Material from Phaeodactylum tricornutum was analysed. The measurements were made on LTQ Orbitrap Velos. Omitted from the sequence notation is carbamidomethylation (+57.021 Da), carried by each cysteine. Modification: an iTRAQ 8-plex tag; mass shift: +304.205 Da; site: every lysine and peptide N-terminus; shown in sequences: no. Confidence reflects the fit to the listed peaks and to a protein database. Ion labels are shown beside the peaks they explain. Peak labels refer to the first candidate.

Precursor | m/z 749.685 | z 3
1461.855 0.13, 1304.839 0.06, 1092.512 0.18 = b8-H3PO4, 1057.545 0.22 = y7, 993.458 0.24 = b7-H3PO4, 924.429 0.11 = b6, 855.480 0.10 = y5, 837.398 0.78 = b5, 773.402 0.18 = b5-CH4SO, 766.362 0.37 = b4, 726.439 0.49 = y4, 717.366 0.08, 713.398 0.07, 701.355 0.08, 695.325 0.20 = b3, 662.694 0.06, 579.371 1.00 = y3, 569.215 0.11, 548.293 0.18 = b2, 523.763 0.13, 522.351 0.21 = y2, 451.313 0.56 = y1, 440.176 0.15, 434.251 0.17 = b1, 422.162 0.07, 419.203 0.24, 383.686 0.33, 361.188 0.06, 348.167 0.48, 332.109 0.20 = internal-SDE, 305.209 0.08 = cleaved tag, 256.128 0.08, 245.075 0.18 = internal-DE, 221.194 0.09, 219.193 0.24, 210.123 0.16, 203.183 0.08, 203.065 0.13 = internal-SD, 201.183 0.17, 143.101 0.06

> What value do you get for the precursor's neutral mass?
2246.033 Da, i.e. (m/z − 1.00728) × 3.

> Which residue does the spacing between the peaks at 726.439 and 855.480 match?
Difference 129.041, in line with glutamate (E) (residue mass 129.043).

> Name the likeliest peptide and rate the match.
ENM(ox)AASS(ph)VSDEFGAK
P(correct): 90%

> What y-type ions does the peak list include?
y1, y2, y3, y4, y5 and y7.

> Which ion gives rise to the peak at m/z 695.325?
Ion b3 is the peak at m/z 695.325: the first 3 residues (ENM), charge 1+.

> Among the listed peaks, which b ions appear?
b1, b2, b3, b4, b5 and b6.